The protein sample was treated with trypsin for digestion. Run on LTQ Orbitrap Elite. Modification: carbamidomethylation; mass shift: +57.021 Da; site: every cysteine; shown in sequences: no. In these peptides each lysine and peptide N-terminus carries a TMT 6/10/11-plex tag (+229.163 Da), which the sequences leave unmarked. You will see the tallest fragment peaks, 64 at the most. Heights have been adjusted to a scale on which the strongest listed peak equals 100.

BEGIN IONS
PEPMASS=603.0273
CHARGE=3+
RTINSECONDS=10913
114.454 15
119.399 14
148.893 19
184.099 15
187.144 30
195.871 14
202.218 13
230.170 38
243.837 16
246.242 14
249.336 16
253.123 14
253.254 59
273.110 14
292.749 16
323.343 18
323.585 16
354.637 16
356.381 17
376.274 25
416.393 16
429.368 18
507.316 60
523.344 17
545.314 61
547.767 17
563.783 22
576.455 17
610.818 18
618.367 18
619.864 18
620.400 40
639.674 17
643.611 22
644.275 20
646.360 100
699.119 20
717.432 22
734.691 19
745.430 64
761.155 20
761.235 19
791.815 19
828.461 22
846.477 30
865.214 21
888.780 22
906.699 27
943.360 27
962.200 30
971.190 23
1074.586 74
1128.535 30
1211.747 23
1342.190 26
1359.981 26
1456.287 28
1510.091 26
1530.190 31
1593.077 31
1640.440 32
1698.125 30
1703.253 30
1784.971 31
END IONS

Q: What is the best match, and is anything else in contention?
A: {"SLDTVTLDLLMK": "99%"}

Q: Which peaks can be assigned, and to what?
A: 230.170 -> whole tag, 376.274 -> y1, 507.316 -> y2, 545.314 -> b3, 618.367 -> a4, 620.400 -> y3, 646.360 -> b4, 717.432 -> a5, 745.430 -> b5, 828.461 -> b6-H2O, 846.477 -> b6, 1074.586 -> b8

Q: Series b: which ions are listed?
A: b3, b4, b5, b6 and b8.

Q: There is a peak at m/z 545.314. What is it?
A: m/z 545.314 is due to b3, that is, the first 3 residues (SLD), charge 1+.

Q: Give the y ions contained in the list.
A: y1, y2 and y3.

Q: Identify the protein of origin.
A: Actin-related protein 2/3 complex subunit 5 (MGAL_10B032881, A0A8B6DAL8), residues 96 to 107.